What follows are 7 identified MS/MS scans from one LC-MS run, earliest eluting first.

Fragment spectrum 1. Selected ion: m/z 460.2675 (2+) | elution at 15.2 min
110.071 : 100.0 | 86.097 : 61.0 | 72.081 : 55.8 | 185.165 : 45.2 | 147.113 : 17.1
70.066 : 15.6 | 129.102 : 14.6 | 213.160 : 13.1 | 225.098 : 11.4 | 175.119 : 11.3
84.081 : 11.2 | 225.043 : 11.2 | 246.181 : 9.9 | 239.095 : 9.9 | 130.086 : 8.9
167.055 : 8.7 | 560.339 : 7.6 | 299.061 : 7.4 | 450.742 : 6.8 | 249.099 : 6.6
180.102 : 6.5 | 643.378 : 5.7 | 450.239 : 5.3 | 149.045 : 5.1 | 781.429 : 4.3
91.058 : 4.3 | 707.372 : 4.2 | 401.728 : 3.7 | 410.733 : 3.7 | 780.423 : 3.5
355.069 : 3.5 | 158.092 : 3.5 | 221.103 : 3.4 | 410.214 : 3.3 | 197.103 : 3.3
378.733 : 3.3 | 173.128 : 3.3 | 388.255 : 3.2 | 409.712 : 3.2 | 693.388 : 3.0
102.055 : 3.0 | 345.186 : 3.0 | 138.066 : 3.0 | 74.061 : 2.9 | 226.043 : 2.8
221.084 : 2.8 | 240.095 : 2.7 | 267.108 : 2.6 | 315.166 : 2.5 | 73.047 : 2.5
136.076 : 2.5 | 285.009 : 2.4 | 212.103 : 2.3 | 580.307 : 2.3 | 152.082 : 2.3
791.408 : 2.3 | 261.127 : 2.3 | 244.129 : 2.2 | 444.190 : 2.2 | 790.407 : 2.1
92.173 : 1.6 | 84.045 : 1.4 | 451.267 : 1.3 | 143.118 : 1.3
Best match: VLM[Oxidation]TAAAVK 0.99
Matched intensity: 49%
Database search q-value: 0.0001
Neutral mass: 918.520 Da
Assigned peaks: 72.08 [immonium V]; 74.06 [immonium T]; 84.08 [immonium K-NH3]; 86.10 [immonium L/I]; 129.10 [y1-H2O]; 130.09 [y1-NH3]; 147.11 [y1]; 185.17 [a2]; 213.16 [b2]; 244.13 [internal TAA]; 246.18 [y2]; 261.13 [internal LM[Oxidation]]; 315.17 [internal TAAA]; 345.19 [y7-H2O^2]; 378.73 [y8-CH4SO^2]; 388.26 [y4]; 401.73 [y8-H2O^2]; 410.73 [y8^2]; 560.34 [y6]; 643.38 [y7-CH4SO]; 707.37 [y7]
Another precursor seems to contribute: HSIEYLR, charge 2, m/z 459.25; its peaks: 175.12 [y1]; 225.10 [b2]; 451.27 [y3]; 580.31 [y4]; 693.39 [y5]; 780.42 [y6]

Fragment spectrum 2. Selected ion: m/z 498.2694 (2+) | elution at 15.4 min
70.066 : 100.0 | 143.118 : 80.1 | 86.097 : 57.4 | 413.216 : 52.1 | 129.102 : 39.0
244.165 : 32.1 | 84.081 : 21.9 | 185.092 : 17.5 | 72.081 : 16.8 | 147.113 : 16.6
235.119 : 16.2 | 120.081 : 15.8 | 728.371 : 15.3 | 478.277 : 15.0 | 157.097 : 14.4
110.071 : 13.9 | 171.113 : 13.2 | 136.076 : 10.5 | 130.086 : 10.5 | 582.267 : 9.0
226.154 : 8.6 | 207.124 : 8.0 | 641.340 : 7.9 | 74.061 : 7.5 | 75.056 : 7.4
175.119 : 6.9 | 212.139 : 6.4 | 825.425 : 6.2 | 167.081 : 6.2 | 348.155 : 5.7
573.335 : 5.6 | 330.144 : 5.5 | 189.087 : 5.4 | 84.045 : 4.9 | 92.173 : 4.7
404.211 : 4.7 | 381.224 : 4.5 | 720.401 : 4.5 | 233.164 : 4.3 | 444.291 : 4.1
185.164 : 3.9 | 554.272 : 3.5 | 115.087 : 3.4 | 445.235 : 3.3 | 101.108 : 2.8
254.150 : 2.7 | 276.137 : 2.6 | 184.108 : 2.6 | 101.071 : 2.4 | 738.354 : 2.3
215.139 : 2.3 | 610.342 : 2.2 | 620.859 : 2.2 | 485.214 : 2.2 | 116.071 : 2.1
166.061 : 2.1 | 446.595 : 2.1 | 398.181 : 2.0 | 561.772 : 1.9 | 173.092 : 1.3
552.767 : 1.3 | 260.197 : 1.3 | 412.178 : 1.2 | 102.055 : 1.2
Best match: GIPSYPHPK 0.99
Matched intensity: 81%
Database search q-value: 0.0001
Neutral mass: 994.524 Da
Assigned peaks: 70.07 [immonium P]; 84.08 [immonium K-NH3]; 86.10 [immonium L/I]; 101.11 [immonium K]; 110.07 [immonium H]; 129.10 [y1-H2O]; 130.09 [y1-NH3]; 136.08 [immonium Y]; 143.12 [a2]; 147.11 [y1]; 157.10 [internal PS-CO]; 167.08 [internal PS-H2O]; 171.11 [b2]; 185.09 [internal PS]; 207.12 [internal PH-CO]; 226.15 [y2-H2O]; 235.12 [internal PH]; 244.17 [y2]; 330.14 [internal PSY-H2O]; 348.16 [internal PSY]; 381.22 [y3]; 398.18 [internal YPH]; 404.21 [y7-H2O^2]; 413.22 [y7^2]; 478.28 [y4]; 485.21 [internal SYPH]; 582.27 [internal PSYPH]; 641.34 [y5]; 728.37 [y6]; 825.43 [y7]

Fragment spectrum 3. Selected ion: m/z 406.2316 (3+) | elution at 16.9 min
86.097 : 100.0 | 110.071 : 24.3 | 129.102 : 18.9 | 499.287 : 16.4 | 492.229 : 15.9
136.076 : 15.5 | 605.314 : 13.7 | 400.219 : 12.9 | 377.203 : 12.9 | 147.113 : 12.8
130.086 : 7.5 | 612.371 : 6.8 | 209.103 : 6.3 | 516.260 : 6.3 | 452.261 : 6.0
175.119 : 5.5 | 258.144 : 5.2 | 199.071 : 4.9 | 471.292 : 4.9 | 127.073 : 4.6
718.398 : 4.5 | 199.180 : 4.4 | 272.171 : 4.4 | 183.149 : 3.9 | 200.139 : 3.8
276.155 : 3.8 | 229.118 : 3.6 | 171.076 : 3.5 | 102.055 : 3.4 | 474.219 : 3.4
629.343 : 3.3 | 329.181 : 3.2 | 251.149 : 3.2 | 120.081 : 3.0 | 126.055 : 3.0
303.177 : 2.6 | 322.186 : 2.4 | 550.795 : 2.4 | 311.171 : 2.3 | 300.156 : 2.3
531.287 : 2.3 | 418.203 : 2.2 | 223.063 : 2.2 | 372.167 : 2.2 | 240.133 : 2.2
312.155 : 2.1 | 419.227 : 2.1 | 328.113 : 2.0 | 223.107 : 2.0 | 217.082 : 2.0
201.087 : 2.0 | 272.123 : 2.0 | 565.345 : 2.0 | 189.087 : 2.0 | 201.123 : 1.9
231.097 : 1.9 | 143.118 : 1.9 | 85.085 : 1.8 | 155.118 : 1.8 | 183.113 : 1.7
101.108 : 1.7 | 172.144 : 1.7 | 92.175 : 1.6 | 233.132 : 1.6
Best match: KAEAVLLDTEK 0.99
Matched intensity: 68%
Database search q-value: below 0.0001
Neutral mass: 1215.673 Da
Assigned peaks: 86.10 [immonium L/I]; 101.11 [a1]; 102.06 [immonium E]; 129.10 [y1-H2O]; 130.09 [y1-NH3]; 147.11 [y1]; 172.14 [a2]; 183.11 [b2-NH3]; 189.09 [internal DT-CO]; 199.07 [internal DT-H2O]; 200.14 [b2]; 201.09 [internal AE]; 201.12 [internal LD-CO]; 217.08 [internal DT]; 229.12 [internal LD]; 231.10 [internal TE]; 258.14 [y2-H2O]; 272.12 [internal AEA]; 276.16 [y2]; 300.16 [internal EAV]; 311.17 [b3-H2O]; 312.16 [b3-NH3]; 329.18 [b3]; 377.20 [y3]; 400.22 [b4]; 471.29 [a5]; 474.22 [y4-H2O]; 492.23 [y4]; 499.29 [b5]; 605.31 [y5]; 612.37 [b6]; 718.40 [y6]

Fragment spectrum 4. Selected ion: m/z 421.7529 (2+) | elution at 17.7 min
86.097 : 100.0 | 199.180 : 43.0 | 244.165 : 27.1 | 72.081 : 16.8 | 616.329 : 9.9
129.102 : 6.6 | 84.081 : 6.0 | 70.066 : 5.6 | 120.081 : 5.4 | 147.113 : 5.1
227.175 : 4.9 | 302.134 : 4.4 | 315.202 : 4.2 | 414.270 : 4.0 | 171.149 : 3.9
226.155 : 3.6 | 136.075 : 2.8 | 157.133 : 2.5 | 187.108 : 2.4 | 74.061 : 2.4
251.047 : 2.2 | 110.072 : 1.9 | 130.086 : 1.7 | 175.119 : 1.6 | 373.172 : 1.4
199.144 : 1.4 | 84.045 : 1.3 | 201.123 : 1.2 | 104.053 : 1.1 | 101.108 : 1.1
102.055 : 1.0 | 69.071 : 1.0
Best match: LISDVAPK 0.99
Matched intensity: 89%
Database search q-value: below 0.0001
Neutral mass: 841.491 Da
Assigned peaks: 70.07 [immonium P]; 72.08 [immonium V]; 84.08 [immonium K-NH3]; 86.10 [immonium L/I]; 101.11 [immonium K]; 129.10 [y1-H2O]; 130.09 [y1-NH3]; 147.11 [y1]; 199.18 [a2]; 201.12 [internal IS]; 226.16 [y2-H2O]; 227.18 [b2]; 244.17 [y2]; 302.13 [internal SDV]; 315.20 [y3]; 373.17 [internal SDVA]; 414.27 [y4]; 616.33 [y6]

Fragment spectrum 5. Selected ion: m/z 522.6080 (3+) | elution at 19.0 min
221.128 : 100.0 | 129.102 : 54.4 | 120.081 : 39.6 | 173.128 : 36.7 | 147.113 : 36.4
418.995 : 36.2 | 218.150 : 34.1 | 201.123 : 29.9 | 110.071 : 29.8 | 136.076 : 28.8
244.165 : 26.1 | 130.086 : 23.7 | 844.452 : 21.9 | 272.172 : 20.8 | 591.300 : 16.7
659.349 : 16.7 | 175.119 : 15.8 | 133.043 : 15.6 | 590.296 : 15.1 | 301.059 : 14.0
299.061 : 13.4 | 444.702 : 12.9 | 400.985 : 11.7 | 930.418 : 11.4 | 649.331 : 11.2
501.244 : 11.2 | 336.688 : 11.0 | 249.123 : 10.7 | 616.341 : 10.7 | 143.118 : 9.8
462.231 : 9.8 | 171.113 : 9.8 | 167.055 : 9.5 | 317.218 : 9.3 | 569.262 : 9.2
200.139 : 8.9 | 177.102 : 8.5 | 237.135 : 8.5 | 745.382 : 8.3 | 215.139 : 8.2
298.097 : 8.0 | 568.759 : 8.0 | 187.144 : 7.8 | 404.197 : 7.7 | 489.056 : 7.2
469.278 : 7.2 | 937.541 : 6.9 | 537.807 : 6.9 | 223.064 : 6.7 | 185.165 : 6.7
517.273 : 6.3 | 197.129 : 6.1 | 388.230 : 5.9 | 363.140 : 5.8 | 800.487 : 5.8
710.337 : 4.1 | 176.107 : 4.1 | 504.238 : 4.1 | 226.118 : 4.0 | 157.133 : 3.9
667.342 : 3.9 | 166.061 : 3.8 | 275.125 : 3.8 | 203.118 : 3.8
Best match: TFNEHHLQEIVAK 0.99
Matched intensity: 46%
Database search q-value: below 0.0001
Neutral mass: 1564.802 Da
Assigned peaks: 110.07 [immonium H]; 120.08 [immonium F]; 129.10 [y1-H2O]; 130.09 [y1-NH3]; 147.11 [y1]; 200.14 [y2-H2O]; 201.12 [y2-NH3]; 218.15 [y2]; 221.13 [a2]; 249.12 [b2]; 317.22 [y3]; 469.28 [y8^2]; 504.24 [b8^2]; 537.81 [y9^2]; 568.76 [b9^2]; 569.26 [b9^2 isotope]; 659.35 [y11^2]; 800.49 [y7]; 937.54 [y8]

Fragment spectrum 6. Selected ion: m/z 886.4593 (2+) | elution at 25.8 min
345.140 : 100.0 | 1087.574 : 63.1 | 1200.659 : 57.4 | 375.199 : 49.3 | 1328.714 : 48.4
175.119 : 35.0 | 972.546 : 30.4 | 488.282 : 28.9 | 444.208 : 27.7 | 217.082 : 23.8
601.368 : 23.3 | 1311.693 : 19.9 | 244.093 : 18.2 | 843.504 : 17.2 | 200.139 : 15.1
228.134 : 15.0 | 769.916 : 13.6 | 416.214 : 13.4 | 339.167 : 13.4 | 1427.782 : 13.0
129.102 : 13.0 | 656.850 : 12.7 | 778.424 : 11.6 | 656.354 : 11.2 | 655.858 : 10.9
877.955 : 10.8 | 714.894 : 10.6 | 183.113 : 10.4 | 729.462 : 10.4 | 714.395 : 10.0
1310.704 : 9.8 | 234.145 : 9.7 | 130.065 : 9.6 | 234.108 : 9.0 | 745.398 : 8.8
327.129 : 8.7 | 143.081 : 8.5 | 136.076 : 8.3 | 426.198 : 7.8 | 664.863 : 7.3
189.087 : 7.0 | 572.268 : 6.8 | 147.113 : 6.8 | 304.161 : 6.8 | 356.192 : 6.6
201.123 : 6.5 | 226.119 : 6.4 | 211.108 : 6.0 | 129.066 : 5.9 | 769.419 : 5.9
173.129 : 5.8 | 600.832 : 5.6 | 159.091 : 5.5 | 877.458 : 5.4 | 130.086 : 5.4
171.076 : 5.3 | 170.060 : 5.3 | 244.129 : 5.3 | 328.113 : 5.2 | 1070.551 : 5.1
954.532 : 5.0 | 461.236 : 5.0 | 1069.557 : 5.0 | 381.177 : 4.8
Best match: TDQVQLDENKLIAER 0.99
Matched intensity: 83%
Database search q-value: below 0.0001
Neutral mass: 1770.904 Da
Assigned peaks: 175.12 [y1]; 189.09 [a2]; 200.14 [internal QV-CO]; 217.08 [b2]; 228.13 [internal QV]; 244.09 [internal DQ]; 304.16 [y2]; 327.13 [b3-H2O]; 328.11 [b3-NH3]; 345.14 [b3]; 356.19 [internal QVQ]; 375.20 [y3]; 416.21 [a4]; 426.20 [b4-H2O]; 444.21 [b4]; 488.28 [y4]; 572.27 [b5]; 600.83 [y10^2]; 601.37 [y5]; 655.86 [y11-H2O^2]; 656.35 [y11-NH3^2]; 656.85 [y11-NH3^2 isotope]; 664.86 [y11^2]; 714.40 [y12^2]; 714.89 [y12^2 isotope]; 729.46 [y6]; 769.42 [y13-H2O^2]; 769.92 [y13-NH3^2]; 778.42 [y13^2]; 843.50 [y7]; 877.46 [p-H2O^2]; 877.96 [p-NH3^2]; 954.53 [y8-H2O]; 972.55 [y8]; 1069.56 [y9-H2O]; 1070.55 [y9-NH3]; 1087.57 [y9]; 1200.66 [y10]; 1310.70 [y11-H2O]; 1311.69 [y11-NH3]; 1328.71 [y11]; 1427.78 [y12]

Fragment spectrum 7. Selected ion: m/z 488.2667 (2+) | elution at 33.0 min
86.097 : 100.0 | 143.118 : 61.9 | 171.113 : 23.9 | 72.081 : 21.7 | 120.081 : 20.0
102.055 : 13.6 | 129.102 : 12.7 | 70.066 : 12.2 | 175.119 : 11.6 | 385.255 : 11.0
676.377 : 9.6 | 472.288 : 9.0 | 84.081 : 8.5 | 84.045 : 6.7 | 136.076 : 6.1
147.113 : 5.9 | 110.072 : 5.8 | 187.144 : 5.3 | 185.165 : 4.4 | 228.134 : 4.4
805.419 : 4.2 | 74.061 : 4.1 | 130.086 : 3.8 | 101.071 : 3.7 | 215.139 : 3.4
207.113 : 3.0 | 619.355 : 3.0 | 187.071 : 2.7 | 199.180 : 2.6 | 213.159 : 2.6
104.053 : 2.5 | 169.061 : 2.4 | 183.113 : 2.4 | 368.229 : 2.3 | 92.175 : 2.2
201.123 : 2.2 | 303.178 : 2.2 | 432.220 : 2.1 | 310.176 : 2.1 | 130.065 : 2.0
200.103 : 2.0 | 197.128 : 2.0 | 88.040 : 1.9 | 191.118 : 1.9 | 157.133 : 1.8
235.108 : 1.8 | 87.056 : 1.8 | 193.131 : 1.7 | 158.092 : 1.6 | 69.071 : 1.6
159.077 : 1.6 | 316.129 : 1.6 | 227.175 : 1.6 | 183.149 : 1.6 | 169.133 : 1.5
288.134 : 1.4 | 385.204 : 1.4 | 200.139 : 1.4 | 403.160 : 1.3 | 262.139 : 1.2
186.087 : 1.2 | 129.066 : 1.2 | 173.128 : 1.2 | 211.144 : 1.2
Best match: GLEGFSPLR 0.99
Matched intensity: 69%
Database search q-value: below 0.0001
Neutral mass: 974.519 Da
Assigned peaks: 70.07 [immonium P]; 84.05 [immonium E-H2O]; 86.10 [immonium L/I]; 102.06 [immonium E]; 120.08 [immonium F]; 143.12 [a2]; 158.09 [y1-NH3]; 159.08 [internal EG-CO]; 169.06 [internal EG-H2O]; 171.11 [b2]; 175.12 [y1]; 183.15 [internal PL-CO]; 187.07 [internal EG]; 207.11 [internal FS-CO]; 211.14 [internal PL]; 228.13 [y4-NH3^2]; 235.11 [internal FS]; 368.23 [y3-NH3]; 385.26 [y3]; 472.29 [y4]; 619.36 [y5]; 676.38 [y6]; 805.42 [y7]

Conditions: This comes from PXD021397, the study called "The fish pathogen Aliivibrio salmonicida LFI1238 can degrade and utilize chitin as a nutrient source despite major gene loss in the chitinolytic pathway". The analysed material came from Aliivibrio salmonicida LFI1238. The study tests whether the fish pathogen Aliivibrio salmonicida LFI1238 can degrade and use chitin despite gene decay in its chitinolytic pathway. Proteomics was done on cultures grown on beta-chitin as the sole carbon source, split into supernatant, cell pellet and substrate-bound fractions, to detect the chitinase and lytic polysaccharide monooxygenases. Recorded for this sample: strain: LFI1238; medium: minimal medium with 1% beta-chitin as sole carbon source; time: mid-exponential phase. Enzymatic digestion was performed using trypsin. Spectra from Q Exactive, fragmentation method HCD.